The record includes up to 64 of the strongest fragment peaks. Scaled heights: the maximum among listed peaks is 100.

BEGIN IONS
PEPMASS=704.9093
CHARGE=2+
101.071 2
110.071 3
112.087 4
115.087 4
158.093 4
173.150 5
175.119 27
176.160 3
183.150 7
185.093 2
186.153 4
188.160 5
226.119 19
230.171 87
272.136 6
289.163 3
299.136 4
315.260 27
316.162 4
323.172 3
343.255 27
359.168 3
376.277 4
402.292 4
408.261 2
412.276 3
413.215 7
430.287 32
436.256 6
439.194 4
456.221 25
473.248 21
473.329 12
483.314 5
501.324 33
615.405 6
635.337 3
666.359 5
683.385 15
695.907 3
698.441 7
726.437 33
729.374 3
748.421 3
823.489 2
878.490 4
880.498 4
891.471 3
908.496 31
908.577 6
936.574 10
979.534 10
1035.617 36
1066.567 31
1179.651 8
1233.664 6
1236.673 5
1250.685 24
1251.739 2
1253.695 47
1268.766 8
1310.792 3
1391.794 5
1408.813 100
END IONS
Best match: (tmt)-ISAPQPIPSNR
Confidence: 99%
Mods: a TMT 6/10/11-plex tag on the N-terminus | Monoisotopic mass: 1407.8037 Da | Intensity explained: 74% | Bond coverage: 8 of 10 | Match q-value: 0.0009 | Source protein: Inhibitor of Bruton tyrosine kinase (IBTK, Q9P2D0) | Protein positions: 1088-1098 | Residues the ladder does not order: P4-Q5, P8-S9
Matched peaks: immonium Q (101.071); immonium R-NH3 (112.087); y1-NH3 (158.093); y1 (175.119); internal-PS (185.093); internal-PQ (226.119); tag ion (230.171); y2-NH3 (272.136); y2 (289.163); internal-PSN (299.136); a1 (315.260); internal-PQP (323.172); b1 (343.255); y3-NH3 (359.168); a2 (402.292); b2-H2O (412.276); b2 (430.287); internal-PQPI (436.256); y4-NH3 (456.221); y4 (473.248); a3 (473.329); b3-H2O (483.314); b3 (501.324); y6-NH3 (666.359); y6 (683.385); p-H2O++ (695.907); a5 (698.441); b5 (726.437); b6 (823.489); y8-NH3 (891.471); y8 (908.496); a7 (908.577); b7 (936.574); y9 (979.534); y10 (1066.567); p (1408.813)

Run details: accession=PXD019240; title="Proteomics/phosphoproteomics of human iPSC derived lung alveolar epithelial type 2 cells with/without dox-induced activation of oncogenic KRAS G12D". Taxon: Homo sapiens. The digest was prepared with trypsin. These spectra were measured on Q Exactive HF-X. Note that fragments of known charge are reported as if singly charged.